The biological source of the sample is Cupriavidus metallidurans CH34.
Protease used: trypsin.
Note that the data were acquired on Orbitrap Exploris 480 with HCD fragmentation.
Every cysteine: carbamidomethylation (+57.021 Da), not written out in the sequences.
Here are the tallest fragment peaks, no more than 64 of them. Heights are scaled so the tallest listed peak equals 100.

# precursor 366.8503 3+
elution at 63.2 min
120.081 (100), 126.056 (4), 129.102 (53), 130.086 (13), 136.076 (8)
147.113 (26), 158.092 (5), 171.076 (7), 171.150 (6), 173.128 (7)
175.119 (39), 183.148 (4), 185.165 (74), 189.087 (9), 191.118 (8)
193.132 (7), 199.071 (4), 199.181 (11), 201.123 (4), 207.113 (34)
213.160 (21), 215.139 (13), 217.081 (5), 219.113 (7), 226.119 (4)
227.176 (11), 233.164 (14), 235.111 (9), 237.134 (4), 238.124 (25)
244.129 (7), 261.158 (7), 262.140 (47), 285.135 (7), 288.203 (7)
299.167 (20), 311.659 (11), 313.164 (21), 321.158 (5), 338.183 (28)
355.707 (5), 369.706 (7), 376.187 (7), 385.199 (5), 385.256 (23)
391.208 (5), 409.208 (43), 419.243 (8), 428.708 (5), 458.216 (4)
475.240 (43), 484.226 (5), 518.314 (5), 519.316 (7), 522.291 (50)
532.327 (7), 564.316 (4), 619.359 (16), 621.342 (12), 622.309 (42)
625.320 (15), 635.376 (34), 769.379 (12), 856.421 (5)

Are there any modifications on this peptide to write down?
No, there is none to report.

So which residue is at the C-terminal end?
Residue: arginine (R).

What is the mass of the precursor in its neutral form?
With 1.00728 as the proton mass, (m/z − 1.00728) × 3 = 1097.529 Da.

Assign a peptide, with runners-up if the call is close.
LESFFHYR
Match confidence: 0.99

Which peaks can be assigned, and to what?
F immonium at 120.081, y3 at 475.240, y4 at 622.309, y1 at 175.119, y2 at 338.183, y3 2+ at 238.124, a2 at 215.139, y5 at 769.379, y4 2+ at 311.659, Y immonium at 136.076, y6 2+ at 428.708, y2-NH3 at 321.158, y1-NH3 at 158.092, y6 at 856.421, y7-H2O 2+ at 484.226, y3-NH3 at 458.216

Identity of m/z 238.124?
m/z 238.124 represents y3 2+, namely the last 3 residues (HYR), charge 2+.

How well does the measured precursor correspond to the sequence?
Calculated m/z: 366.8504; error: -0.3 ppm.

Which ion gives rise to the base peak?
m/z 120.081 represents F immonium, namely the immonium ion of phenylalanine.

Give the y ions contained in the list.
y1, y2, y3, y4, y5 and y6.